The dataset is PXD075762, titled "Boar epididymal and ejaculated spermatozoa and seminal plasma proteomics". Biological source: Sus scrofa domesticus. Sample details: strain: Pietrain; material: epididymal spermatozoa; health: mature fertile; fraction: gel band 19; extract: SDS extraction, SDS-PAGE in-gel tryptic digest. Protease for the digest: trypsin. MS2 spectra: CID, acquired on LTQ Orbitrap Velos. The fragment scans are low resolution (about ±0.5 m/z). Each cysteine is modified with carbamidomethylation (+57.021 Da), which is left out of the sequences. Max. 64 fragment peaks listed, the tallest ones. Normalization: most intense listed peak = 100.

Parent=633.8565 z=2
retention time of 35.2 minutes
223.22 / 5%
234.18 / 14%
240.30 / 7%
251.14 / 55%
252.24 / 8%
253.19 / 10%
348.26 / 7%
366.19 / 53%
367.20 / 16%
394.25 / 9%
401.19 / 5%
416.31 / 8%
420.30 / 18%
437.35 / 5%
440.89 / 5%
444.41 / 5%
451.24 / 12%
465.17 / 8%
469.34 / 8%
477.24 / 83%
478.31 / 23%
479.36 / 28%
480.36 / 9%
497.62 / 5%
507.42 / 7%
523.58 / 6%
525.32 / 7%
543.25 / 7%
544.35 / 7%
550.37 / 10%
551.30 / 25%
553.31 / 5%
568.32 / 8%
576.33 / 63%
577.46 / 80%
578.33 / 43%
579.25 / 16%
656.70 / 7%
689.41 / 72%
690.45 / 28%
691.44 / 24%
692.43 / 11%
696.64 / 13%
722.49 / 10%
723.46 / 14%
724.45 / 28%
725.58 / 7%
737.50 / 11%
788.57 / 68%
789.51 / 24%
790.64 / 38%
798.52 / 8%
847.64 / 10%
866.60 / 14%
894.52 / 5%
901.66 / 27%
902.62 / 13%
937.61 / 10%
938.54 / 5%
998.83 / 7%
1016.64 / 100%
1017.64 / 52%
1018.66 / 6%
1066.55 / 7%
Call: IHDIVLVGGSTR (confidence 85%) or other (confidence 15%)
Mass error: -8.5 ppm | Explained intensity: 73% | Bonds covered: 8 of 11
Ion assignments: 420.30 y4, 477.24 y5, 576.33 y6, 689.41 y7, 788.57 y8, 901.66 y9, 1016.64 y10, 577.46 y11²⁺, 251.14 b2, 366.19 b3, 479.36 b4, 691.44 b6, 790.64 b7, 847.64 b8, 568.32 y11-H2O²⁺, 234.18 b2-NH3, 348.26 b3-H2O, 223.22 a2, 550.37 a5, 451.24 a4 or y9²⁺, 367.20 b3 iso1, 478.31 y5 iso1, 480.36 b4 iso1, 690.45 y7 iso1, 692.43 b6 iso1, 789.51 y8 iso1, 902.62 y9 iso1, 1017.64 y10 iso1